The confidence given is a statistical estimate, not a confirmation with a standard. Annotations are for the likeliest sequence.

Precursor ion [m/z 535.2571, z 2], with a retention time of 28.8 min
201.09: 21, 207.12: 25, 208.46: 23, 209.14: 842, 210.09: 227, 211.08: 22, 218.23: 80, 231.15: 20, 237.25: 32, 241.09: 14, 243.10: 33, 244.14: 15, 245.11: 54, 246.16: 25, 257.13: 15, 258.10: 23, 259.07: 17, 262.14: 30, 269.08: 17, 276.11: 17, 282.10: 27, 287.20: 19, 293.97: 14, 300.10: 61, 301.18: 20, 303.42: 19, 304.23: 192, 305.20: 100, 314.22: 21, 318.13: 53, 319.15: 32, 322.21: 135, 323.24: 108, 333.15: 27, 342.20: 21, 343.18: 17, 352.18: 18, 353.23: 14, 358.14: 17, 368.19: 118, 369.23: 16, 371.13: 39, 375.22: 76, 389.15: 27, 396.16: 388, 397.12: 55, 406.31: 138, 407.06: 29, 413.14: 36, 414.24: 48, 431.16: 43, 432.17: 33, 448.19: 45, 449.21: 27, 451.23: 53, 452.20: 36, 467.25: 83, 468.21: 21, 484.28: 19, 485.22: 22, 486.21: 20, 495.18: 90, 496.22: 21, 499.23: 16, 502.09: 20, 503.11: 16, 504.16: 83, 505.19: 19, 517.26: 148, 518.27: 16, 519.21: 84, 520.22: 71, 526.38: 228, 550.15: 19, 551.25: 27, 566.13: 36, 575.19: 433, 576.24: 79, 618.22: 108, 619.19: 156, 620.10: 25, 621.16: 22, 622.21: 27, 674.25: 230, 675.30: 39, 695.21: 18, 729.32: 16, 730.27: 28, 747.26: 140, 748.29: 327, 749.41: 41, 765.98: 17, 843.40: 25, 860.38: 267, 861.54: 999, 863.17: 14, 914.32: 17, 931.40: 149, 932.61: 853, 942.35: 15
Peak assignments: 231.15 = a2, 304.23 = y2, 368.19 = a3, 375.22 = y3, 396.16 = b3, 397.12 = b3 iso1, 406.31 = y7^2, 495.18 = b4, 496.22 = b4 iso1, 504.16 = y4, 505.19 = y4 iso1, 526.38 = prec-H2O^2, 566.13 = b5, 575.19 = y5, 576.24 = y5 iso1, 674.25 = y6, 675.30 = y6 iso1, 748.29 = b7-H2O
Best candidate: (-17.03)-QFHVAEAER [firm]
Modified residues: cyclisation to pyroglutamate on the N-terminus
Formula: C47H68N14O15
Calculated mass: 1068.4989 Da
Precursor mass error: +0.7 ppm
Bonds covered: 6 of 8
Protein match: Response regulator aspartate phosphatase A (rapA, Q00828)
Taxon: Bacillus subtilis
Order not shown by the fragments: Q1-F2, E8-R9

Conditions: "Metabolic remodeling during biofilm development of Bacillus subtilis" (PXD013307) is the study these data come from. The sample under study is from Bacillus subtilis subsp. subtilis NCIB 3610 = ATCC 6051 = DSM 10. The sample: strain: NCIB 3610; material: pellicle biofilm cells; time: 32 h. Protease: trypsin. Precursors were fragmented using HCD. Expect fragment mass errors of up to 0.5 m/z.